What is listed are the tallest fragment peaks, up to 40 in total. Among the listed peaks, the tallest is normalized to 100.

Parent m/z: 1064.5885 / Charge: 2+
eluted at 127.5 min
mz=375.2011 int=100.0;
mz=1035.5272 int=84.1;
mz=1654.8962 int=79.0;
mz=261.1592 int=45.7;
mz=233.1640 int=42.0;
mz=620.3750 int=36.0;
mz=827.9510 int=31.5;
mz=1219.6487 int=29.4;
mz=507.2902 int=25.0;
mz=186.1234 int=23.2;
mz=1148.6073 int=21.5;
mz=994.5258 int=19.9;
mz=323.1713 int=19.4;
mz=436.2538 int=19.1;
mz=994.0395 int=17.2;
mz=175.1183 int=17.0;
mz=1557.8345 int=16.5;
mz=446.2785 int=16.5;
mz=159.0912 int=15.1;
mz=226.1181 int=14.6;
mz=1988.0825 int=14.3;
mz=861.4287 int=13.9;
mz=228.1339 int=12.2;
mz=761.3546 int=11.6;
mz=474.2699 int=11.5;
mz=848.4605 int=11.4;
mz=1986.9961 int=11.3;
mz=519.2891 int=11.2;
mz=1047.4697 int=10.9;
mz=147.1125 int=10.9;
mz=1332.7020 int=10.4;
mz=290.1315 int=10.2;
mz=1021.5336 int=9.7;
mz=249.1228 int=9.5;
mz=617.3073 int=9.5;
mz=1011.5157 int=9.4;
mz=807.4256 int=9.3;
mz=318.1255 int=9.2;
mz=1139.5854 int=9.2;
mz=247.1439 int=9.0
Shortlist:
#1 FINVPPQIALPMYQQLQK, 99%
Modified residues: none
Formula: C100H158N24O25S
Protein's organism: Homo sapiens
Measured neutral mass: 2127.162 Da
Order taken from the database: F1-I2, P6-I8, P11-Q17
Peak labels:
* 147.1125 = y1
* 1035.5272 = y8
* 1148.6073 = y9
* 1219.6487 = y10
* 1557.8345 = y13
* 1654.8962 = y14
* 827.9510 = y14 2+
* 261.1592 = b2
* 375.2011 = b3
* 474.2699 = b4
* 233.1640 = a2
* 446.2785 = a4
* 226.1181 = internal PQ
* 228.1339 = internal IN
* 323.1713 = internal PPQ
* 436.2538 = internal PPQI
* 507.2902 = internal PPQIA
* 620.3750 = internal PPQIAL

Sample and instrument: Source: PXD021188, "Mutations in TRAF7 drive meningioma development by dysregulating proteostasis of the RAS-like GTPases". Sample organism: Homo sapiens. The protease used was trypsin. Instrument used: Q Exactive HF.